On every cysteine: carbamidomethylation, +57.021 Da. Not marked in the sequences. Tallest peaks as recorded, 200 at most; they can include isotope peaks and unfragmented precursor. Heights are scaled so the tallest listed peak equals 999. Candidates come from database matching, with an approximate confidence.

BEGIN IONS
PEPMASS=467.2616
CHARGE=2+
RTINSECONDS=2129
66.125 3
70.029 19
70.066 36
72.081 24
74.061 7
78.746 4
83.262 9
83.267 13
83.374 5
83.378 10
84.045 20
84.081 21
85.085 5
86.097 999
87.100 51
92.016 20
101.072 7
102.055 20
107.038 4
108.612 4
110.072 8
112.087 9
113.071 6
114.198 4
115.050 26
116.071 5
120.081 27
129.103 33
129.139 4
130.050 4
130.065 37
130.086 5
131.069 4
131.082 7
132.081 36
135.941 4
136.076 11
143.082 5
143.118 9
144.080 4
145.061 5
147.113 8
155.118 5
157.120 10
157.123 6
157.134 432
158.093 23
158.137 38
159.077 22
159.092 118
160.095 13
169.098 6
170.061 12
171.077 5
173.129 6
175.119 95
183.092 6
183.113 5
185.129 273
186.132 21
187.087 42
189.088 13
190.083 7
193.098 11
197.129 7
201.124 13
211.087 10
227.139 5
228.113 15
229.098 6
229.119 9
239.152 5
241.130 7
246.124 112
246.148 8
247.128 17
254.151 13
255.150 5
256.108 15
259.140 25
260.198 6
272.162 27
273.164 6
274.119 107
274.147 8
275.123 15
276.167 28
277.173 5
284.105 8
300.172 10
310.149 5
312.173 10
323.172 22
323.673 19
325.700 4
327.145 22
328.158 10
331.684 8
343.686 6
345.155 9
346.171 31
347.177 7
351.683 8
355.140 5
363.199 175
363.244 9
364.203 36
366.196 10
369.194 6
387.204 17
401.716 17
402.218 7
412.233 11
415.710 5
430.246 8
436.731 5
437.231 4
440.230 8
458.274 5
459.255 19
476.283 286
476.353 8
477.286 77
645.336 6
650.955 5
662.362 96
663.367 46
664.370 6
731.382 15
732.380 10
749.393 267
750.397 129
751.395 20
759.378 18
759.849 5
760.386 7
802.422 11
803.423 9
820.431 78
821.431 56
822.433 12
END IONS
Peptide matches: {"LASWLSTR": "99%"}
Formula: C42H68N12O12 | Monoisotopic mass: 932.5080 Da | Error: +0.7 ppm | Backbone bonds with an ion: 7 of 7 | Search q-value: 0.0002 | Protein's organism: Sus scrofa | Precursor neutral mass: 932.509 Da | Order not fixed by the main ion series: none
Fragment matches:
immonium L/I: 86.097
a2: 157.134
y4: 476.283
b2: 185.129
y6: 749.393
y3: 363.199
y6 M+1: 750.397
immonium W: 159.092
SW-CO internal: 246.124
SW internal: 274.119
y5: 662.362
y1: 175.119
y7: 820.431
y4 M+1: 477.286
y7 M+1: 821.431
immonium L/I M+1: 87.100
y5 M+1: 663.367
a2 M+1: 158.137
y3 M+1: 364.203
y3-NH3: 346.171
y2: 276.167
b3: 272.162
y2-NH3: 259.140
y1-NH3: 158.093
ASW-H2O internal: 327.145
y5-NH3^2+: 323.172
AS internal: 159.077
b2 M+1: 186.132
y6 M+2: 751.395
y4-NH3: 459.255
SW-CO internal M+1: 247.128
SWL internal: 387.204
y7-H2O^2+: 401.716
SW-H2O internal: 256.108
y6-H2O: 731.382
SW internal M+1: 275.123
b3-H2O: 254.151
ST internal: 189.088
immonium W M+1: 160.095
LS internal: 201.124
y7 M+2: 822.433
y7-H2O: 802.422
WL internal: 300.172
y6-H2O M+1: 732.380
y6-H2O^2+: 366.196
ASW internal: 345.155
y7-H2O M+1: 803.423
immonium R-NH3: 112.087
b4-H2O: 440.230
y5^2+: 331.684
y3-NH3 M+1: 347.177
AS-CO internal: 131.082
immonium T: 74.061
y7-H2O^2+ M+1: 402.218
y5 M+2: 664.370
LS-CO internal: 173.129
b3 M+1: 273.164
SWL-H2O internal: 369.194
y5-NH3: 645.336
y2 M+1: 277.173
y4-H2O: 458.274
ST-H2O internal: 171.077
LS-H2O internal: 183.113

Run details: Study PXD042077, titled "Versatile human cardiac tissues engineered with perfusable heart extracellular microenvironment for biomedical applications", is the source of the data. Species sampled: Sus scrofa domesticus. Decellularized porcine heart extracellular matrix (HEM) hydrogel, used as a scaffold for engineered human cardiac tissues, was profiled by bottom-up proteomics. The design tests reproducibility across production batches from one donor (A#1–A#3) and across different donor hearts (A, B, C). The sample: material: decellularized heart extracellular matrix hydrogel. Peptides were generated by digestion with trypsin. Acquisition: HCD on Q Exactive HF.